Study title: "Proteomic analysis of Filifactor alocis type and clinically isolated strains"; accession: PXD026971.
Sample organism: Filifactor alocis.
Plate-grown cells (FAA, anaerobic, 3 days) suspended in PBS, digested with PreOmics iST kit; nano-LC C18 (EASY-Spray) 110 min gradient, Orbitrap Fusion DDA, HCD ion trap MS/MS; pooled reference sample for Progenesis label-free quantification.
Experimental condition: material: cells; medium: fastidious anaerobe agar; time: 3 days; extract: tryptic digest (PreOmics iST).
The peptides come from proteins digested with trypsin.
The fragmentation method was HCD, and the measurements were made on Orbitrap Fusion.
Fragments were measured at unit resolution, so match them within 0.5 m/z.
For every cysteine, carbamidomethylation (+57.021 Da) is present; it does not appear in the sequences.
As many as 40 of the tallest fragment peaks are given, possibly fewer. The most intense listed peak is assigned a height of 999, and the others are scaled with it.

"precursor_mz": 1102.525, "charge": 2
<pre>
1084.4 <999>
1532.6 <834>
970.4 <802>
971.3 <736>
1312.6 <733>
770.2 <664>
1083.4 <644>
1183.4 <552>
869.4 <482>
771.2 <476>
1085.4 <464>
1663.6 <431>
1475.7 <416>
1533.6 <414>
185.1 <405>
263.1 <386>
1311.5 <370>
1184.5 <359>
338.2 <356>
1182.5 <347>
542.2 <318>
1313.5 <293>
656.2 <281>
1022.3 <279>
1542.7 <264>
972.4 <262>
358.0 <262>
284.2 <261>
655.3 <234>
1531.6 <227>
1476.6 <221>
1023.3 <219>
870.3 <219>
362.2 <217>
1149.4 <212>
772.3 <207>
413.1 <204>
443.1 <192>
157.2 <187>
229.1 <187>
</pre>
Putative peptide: ALVEEMGYEVLTVDTSEYR
Conf.: very strong
Not ruled out: none close
Modifications: none; Molecular formula: C96H150N22O35S; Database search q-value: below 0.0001; Taxon: Filifactor alocis
Assigned peaks: 970.4 y8 | 770.2 y6 | 1083.4 y9 | 869.4 y7 | 185.1 b2 | 1311.5 y11 | 338.2 y2 | 1182.5 y10 | 542.2 b5 | 656.2 y11++ or b6-NH3 | 1022.3 b9 | 284.2 b3 | 655.3 y5 or b6-H2O | 1531.6 y13 | 1023.3 b9 isotope | 870.3 y7 isotope | 413.1 b4 | 157.2 a2 or y1-H2O